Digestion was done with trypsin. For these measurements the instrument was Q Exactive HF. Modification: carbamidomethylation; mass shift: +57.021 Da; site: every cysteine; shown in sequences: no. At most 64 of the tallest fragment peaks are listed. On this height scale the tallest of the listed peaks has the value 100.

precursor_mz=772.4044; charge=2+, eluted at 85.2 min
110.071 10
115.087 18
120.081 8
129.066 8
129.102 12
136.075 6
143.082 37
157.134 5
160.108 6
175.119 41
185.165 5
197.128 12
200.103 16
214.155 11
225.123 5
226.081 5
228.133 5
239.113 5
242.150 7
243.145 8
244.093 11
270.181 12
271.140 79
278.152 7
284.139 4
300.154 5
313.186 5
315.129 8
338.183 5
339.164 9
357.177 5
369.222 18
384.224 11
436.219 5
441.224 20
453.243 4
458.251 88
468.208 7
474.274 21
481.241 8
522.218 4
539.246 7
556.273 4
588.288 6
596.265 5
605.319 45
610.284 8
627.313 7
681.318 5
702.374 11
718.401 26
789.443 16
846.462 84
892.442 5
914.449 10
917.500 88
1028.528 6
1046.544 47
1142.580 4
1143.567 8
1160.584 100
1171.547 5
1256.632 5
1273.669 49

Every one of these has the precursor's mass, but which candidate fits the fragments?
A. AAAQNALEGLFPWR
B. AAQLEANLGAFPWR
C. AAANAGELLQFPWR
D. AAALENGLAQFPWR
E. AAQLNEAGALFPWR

(E)
b and y ions with a match: 5 for A, 9 for B, 5 for C, 6 for D and 14 for E.

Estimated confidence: 0.99
What each peak is: 115.087 is a2; 120.081 is F immonium; 129.066 is int. AG; 143.082 is b2; 175.119 is y1; 200.103 is int. AQ; 214.155 is int. QL-CO; 226.081 is int. NE-H2O; 228.133 is int. LN; 242.150 is int. QL; 243.145 is a3; 244.093 is int. NE; 271.140 is b3; 284.139 is int. PW; 313.186 is int. AQL; 315.129 is int. NEA; 339.164 is int. LNE-H2O; 357.177 is int. LNE; 384.224 is b4; 441.224 is y3-NH3; 458.251 is y3; 481.241 is b5-NH3; 588.288 is y4-NH3; 605.319 is y4; 610.284 is b6-NH3; 627.313 is b6; 681.318 is b7-NH3; 718.401 is y5; 789.443 is y6; 846.462 is y7; 917.500 is y8; 1028.528 is y9-H2O; 1046.544 is y9; 1142.580 is y10-H2O; 1143.567 is y10-NH3; 1160.584 is y10; 1256.632 is y11-NH3; 1273.669 is y11